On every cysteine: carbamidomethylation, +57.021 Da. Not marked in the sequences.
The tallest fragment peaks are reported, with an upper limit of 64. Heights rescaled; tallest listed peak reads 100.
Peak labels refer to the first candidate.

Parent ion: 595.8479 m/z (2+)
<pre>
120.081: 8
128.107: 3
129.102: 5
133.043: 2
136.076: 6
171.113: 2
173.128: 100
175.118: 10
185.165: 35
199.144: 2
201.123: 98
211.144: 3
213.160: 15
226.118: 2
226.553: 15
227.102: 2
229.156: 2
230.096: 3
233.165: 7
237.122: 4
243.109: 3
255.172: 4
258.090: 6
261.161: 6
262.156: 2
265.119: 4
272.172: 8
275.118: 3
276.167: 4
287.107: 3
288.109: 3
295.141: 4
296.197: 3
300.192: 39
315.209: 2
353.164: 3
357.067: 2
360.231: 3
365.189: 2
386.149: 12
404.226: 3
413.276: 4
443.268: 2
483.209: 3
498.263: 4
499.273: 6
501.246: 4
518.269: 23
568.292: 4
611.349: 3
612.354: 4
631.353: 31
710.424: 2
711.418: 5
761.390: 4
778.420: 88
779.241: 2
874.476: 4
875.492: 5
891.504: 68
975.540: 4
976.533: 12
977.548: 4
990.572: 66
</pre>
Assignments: y1 +R 175.118; y2 +T 276.167; y3 +Q 404.226; y4 +N 518.269; y5 +I 631.353; y6 +F 778.420; y7 +I 891.504; y8 +V 990.572; b2 +TV 201.123; b3 +V 300.192; b4 +I 413.276; y4-NH3 501.246; y6-NH3 761.390; y7-NH3 874.476; a2 173.128; VI-CO internal 185.165; VV internal 199.144; VI internal 213.160; IF-CO internal 233.165; NQ internal 243.109; IF internal 261.161; VIF internal 360.231; F immonium 120.081
Proposed peptides:
  TVVIFINQTR: confident, 99%
Mods: none
Chemical formula: C54H91N15O15
Precursor mass error: -0.6 ppm
Explained intensity: 79%
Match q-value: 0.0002
Taxon: Fervidobacterium changbaicum
Order taken from the database: T1-V2

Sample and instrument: Sample species: Fervidobacterium changbaicum. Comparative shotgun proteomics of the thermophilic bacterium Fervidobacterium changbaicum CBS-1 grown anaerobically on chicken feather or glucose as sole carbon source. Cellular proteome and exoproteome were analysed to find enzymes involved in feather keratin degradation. Conditions of this sample: strain: CBS-1; genome: CP026721. Proteins were subjected to digestion with trypsin. Mass spectrometer: Orbitrap Exploris 480.